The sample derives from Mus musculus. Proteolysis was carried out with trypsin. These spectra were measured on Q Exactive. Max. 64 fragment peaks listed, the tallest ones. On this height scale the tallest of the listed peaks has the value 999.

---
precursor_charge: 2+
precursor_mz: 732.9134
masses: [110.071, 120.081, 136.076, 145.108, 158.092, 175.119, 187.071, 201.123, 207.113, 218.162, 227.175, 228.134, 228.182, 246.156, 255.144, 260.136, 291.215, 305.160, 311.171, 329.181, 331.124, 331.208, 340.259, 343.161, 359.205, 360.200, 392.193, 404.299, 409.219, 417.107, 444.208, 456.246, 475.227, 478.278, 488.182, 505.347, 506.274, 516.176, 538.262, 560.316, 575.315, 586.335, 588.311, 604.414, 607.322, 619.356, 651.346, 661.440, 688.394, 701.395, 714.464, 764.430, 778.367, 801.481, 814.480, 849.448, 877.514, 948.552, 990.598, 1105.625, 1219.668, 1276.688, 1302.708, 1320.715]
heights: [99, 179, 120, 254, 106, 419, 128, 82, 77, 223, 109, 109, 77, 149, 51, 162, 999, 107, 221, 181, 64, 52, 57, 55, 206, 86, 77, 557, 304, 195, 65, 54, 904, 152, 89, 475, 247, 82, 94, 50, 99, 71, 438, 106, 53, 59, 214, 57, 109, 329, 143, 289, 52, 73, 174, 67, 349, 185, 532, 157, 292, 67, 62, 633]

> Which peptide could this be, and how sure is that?
[iTRAQ4plex]-TNDLLLLESFR (high)

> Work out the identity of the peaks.
b3 475.227 | y8 990.598 | b4 588.311 | y1 175.119 | y7 877.514 | b5 701.395 | y3 409.219 | y10 1219.668 | y6 764.430 | intact tag 145.108 | a1 218.162 | y5 651.346 | immonium F 120.081 | b6 814.480 | y9 1105.625 | b1 246.156 | LL internal 227.175 | y2-NH3 305.160 | y1-NH3 158.092 | y4 538.262 | b2 360.200 | y3-NH3 392.193 | LLL internal 340.259 | NDL internal 343.161 | NDLL internal 456.246 | a4 560.316